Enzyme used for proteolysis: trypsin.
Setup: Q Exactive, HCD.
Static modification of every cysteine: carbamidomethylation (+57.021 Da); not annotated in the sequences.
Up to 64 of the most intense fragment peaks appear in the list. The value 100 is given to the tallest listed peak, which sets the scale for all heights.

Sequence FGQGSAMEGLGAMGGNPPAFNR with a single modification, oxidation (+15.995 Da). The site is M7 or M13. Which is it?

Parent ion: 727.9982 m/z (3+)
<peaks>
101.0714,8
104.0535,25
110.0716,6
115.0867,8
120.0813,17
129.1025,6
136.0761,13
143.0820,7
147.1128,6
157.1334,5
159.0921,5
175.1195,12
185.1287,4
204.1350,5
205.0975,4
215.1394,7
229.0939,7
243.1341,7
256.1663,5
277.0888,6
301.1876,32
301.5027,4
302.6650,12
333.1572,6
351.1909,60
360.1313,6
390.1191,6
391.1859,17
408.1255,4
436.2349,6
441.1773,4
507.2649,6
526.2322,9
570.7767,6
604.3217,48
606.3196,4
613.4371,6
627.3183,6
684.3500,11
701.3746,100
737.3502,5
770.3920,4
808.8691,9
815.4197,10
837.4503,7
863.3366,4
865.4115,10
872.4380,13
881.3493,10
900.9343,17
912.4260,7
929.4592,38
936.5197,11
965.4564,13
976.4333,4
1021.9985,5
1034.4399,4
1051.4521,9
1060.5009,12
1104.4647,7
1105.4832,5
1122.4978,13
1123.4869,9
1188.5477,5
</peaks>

The site turns out to be M7: FGQGSAM(+15.99)EGLGAMGGNPPAFNR. The site that agrees with b9 at 881.3493, y10 at 1060.5009 and b12 at 1122.4978 is M7 and not M13.

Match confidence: high, 99%
Interpreted peaks:
175.1195 → y1 +R
436.2349 → y3 +FN
507.2649 → y4 +A
604.3217 → y5 +P
302.6650 → y5^2
701.3746 → y6 +P
351.1909 → y6^2
815.4197 → y7 +N
872.4380 → y8 +G
929.4592 → y9 +G
1060.5009 → y10 +M
1188.5477 → y12 +GA
205.0975 → b2 +FG
333.1572 → b3 +Q
881.3493 → b9
1051.4521 → b11 +LG
1122.4978 → b12 +A
684.3500 → y6-17
912.4260 → y9-17
808.8691 → y16-18^2
863.3366 → b9-18
229.0939 → GGN internal
360.1313 → MGGN internal
101.0714 → imm(Q)
104.0535 → imm(M)
120.0813 → imm(F)